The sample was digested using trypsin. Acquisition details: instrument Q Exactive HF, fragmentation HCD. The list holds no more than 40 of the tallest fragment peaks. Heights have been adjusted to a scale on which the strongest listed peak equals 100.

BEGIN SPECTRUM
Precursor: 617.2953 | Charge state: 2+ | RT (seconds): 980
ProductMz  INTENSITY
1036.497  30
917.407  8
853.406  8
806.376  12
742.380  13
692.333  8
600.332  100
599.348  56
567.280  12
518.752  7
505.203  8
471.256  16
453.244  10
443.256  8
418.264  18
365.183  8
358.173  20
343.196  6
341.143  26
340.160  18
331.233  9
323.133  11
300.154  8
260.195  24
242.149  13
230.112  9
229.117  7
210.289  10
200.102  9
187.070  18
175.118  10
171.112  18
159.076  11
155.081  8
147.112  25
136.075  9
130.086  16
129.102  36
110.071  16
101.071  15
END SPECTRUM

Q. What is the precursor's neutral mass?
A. With 1.00728 as the proton mass, (m/z − 1.00728) × 2 = 1232.576 Da.

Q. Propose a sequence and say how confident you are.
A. DALQNAQQAM(+15.99)K, near certain

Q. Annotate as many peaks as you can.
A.
immonium Q: 101.071
y1-H2O+: 129.102
y1-NH3+: 130.086
y1+: 147.112
a2+: 159.076
b2+: 187.070
b3+: 300.154
y3+: 365.183
y6+: 692.333
y7-CH4SO+: 742.380
y7+: 806.376
y8-NH3+: 917.407

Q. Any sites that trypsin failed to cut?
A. None were missed.

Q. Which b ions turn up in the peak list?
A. b2 and b3.

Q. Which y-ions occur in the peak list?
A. y1, y3, y6 and y7.